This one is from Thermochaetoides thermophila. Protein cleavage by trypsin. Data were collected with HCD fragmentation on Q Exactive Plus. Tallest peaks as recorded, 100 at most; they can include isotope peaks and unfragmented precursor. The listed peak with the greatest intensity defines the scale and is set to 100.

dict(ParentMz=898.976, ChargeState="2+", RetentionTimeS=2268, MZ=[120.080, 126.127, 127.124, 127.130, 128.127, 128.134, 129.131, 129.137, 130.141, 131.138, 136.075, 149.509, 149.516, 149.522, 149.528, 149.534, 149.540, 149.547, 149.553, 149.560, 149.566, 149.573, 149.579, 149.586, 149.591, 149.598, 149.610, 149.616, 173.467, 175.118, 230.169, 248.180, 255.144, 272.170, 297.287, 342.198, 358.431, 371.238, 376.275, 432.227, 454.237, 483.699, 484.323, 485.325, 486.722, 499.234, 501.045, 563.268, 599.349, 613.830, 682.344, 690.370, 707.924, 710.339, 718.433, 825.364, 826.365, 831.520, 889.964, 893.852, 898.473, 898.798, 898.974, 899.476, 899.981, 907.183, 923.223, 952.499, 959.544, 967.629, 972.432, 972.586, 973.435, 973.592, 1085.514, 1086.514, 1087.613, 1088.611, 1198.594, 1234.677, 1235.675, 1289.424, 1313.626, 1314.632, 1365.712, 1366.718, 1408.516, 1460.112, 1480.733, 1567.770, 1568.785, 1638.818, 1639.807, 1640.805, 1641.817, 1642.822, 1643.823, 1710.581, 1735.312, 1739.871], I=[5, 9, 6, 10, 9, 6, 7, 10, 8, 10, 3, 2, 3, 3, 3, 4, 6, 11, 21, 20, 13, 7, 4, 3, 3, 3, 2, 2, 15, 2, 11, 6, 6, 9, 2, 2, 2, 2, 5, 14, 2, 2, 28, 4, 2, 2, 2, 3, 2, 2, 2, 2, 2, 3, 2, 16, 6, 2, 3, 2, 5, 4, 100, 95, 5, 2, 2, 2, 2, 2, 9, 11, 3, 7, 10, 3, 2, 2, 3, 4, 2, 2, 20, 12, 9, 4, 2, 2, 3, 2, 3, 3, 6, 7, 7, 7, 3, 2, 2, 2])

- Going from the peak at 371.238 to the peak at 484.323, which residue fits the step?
  That is a gap of 113.085, so it matches leucine or isoleucine (L/I) (residue mass 113.084).

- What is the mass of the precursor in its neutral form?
  The neutral mass is 1795.937 Da, from (m/z − 1.00728) × 2.

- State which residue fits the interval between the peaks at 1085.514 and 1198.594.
  Gap of 113.080 observed, consistent with residue mass 113.084 for leucine or isoleucine (L/I).

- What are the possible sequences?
  [+229.1629]-SDMFDFLIDIVPR
Match confidence: 0.99

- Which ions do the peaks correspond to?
  F immonium = 120.080; tag reporter = 126.127; tag reporter = 127.124; tag reporter = 127.130; tag reporter = 128.127; tag reporter = 128.134; tag reporter = 129.131; tag reporter = 129.137; tag reporter = 130.141; tag reporter = 131.138; y1 = 175.118; cleaved tag = 230.169; y2-17 = 255.144; y2 = 272.170; internal-LID = 342.198; y3 = 371.238; b2 = 432.227; y4 = 484.323; y4 13C = 485.325; b3 = 563.268; y5 = 599.349; a4 = 682.344; b4 = 710.339; b5 = 825.364; b5 13C = 826.365; precursor-18^2 = 889.964; precursor^2 = 898.974; precursor^2 13C = 899.476; precursor^2 13C2 = 899.981; b6 = 972.432; y8 = 972.586; b6 13C = 973.435; y8 13C = 973.592; b7 = 1085.514; b7 13C = 1086.514; y9 = 1087.613; y9 13C = 1088.611; b8 = 1198.594; y10 = 1234.677; y10 13C = 1235.675; b9 = 1313.626; b9 13C = 1314.632; y11 = 1365.712; y11 13C = 1366.718; y12 = 1480.733